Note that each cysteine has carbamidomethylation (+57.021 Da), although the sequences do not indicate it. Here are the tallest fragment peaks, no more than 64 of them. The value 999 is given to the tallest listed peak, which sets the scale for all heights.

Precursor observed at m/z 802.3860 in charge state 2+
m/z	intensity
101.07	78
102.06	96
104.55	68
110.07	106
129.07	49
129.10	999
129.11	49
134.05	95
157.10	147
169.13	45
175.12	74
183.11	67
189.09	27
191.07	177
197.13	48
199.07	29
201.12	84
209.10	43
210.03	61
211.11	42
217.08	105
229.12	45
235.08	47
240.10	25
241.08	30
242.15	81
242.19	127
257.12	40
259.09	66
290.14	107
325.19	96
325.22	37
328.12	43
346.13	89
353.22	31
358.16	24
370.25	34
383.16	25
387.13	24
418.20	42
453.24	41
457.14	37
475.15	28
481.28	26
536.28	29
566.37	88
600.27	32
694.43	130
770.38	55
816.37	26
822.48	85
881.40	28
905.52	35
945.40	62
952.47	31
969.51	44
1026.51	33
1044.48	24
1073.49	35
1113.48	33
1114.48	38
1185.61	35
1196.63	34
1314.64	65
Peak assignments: a2 = 101.07 | Imm-E = 102.06 | b2 = 129.07 | y1 = 134.05 | y2 = 191.07 | b3 = 242.15 | y3 = 290.14 | int PVQ = 325.19 | int SEE-H2O = 328.12 | int SEE = 346.13 | b4-NH3 = 353.22 | int EEV = 358.16 | b4 = 370.25 | b6 = 566.37 | b7 = 694.43 | precursor-CH4SO²⁺ = 770.38 | b8 = 822.48 | b9-CH4SO = 905.52 | b9 = 969.51 | b12 = 1314.64
Putative IDs:
  GAIKPVQQM[Oxidation]SEEVGD, very high
Modified residues: oxidation on M9; Molecular formula: C66H110N18O26S; Calculated mass: 1602.7559 Da; Cleavages seen: 10 of 14; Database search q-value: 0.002; Precursor neutral mass: 1602.757 Da; Termini: one end was not made by the enzyme

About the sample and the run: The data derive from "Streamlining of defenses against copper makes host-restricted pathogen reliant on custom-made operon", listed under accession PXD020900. Organism(s): Bordetella bronchiseptica. Sample conditions: material: cells; medium: Stainer-Scholte medium. The sample was digested using trypsin. Data acquired on Q Exactive.